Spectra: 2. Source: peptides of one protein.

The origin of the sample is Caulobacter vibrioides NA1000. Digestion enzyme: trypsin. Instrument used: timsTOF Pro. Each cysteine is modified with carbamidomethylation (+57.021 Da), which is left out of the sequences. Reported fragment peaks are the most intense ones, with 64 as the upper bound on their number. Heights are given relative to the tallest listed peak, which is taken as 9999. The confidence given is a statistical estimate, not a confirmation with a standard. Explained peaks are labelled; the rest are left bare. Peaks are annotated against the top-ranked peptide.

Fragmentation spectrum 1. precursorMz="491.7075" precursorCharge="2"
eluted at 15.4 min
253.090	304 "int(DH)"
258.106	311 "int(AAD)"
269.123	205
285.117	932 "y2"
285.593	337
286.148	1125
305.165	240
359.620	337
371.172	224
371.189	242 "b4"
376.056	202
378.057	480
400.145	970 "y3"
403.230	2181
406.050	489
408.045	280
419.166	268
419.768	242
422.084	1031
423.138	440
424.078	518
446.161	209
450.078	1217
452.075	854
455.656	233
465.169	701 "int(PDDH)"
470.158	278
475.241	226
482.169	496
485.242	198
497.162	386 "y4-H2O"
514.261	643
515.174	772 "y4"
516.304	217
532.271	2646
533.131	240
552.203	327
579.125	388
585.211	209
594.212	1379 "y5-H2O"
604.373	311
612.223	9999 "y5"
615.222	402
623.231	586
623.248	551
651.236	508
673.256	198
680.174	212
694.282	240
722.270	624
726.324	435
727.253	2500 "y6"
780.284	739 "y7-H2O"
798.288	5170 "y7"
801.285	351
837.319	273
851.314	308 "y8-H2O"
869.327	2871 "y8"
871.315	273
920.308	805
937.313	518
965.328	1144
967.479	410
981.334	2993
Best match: LAADPDDHE
Confidence in the match: 99%

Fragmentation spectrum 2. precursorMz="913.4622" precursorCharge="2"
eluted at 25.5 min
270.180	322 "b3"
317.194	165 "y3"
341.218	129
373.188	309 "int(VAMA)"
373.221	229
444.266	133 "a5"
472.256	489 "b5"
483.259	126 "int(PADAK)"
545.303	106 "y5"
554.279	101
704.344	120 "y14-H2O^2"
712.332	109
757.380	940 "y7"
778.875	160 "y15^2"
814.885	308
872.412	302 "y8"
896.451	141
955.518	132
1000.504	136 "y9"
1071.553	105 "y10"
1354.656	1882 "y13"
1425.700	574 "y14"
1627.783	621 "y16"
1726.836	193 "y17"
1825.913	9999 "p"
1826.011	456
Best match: VVAMAPADAKDPDLDAAR
Confidence in the match: 99%

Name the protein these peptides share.
Thioredoxin (CCNA_00109, A0A0H3C5Z7).

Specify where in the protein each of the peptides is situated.
VVAMAPADAKDPDLDAAR (186-203), LAADPDDHE (223-231).

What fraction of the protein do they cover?
Sequence coverage: 27/299 residues, 9%.